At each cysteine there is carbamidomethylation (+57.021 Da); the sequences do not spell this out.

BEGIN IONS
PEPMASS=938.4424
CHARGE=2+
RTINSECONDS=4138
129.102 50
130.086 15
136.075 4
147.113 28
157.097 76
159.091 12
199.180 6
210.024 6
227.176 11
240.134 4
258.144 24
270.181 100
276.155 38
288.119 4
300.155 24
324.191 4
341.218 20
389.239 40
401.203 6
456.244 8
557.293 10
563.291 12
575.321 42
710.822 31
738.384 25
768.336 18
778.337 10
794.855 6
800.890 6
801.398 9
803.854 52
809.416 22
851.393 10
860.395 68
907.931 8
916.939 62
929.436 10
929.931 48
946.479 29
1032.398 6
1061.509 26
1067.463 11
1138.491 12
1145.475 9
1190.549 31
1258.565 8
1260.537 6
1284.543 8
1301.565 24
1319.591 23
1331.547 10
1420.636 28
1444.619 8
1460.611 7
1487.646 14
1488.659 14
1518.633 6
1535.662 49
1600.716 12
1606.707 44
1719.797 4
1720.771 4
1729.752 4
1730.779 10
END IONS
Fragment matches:
- y(1) +K, 147.113
- y(2) +E, 276.155
- y(3) +L, 389.239
- y(4) +W, 575.321
- y(5) +Y, 738.384
- y(6) +A, 809.416
- y(7) +H, 946.479
- y(8) +D, 1061.509
- y(9) +E, 1190.549
- y(10) +E, 1319.591
- y(11) +T, 1420.636
- y(11) 2+, 710.822
- y(12) +D, 1535.662
- y(12) 2+, 768.336
- y(13) +A, 1606.707
- y(13) 2+, 803.854
- y(14) +L, 1719.797
- y(14) 2+, 860.395
- b(1) +(+43.01)-I, 157.097
- b(2) +L, 270.181
- b(3) +A, 341.218
- b(4) +D, 456.244
- b(5) +T, 557.293
- b(9), 1067.463
- b(10) +A, 1138.491
- b(11) +Y, 1301.565
- b(12) +W, 1487.646
- b(13) +L, 1600.716
- y(1)-NH3, 130.086
- y(2)-H2O, 258.144
- y(12)-NH3, 1518.633
- y(13)-H2O 2+, 794.855
- y(14)-H2O 2+, 851.393
- a(1), 129.102
- prec-H2O 2+, 929.436
- prec-NH3 2+, 929.931
- internal-ADT, 288.119
- internal-LAD, 300.155
- internal-LADT, 401.203
- Imm-Y, 136.075
- Imm-W, 159.091
- b(12) isotope, 1488.659
Top candidate: (+43.01)-ILADTEEDHAYWLEK
Match confidence: moderate, 75%

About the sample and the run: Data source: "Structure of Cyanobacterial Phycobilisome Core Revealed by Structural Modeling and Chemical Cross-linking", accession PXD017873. The origin of the sample is Synechocystis sp. PCC 6803 substr. GT-S. The study aims to model the structure of the cyanobacterial phycobilisome core and its coupling to the photosystems. Isolated phycobilisome core preparations were cross-linked with an isotope-coded cross-linker, and the cross-links were identified by mass spectrometry. The cross-link restraints were combined with homology modeling. Sample conditions: treatment: BS3 chemical cross-linking. Protein cleavage by trypsin. The data come from Q Exactive HF.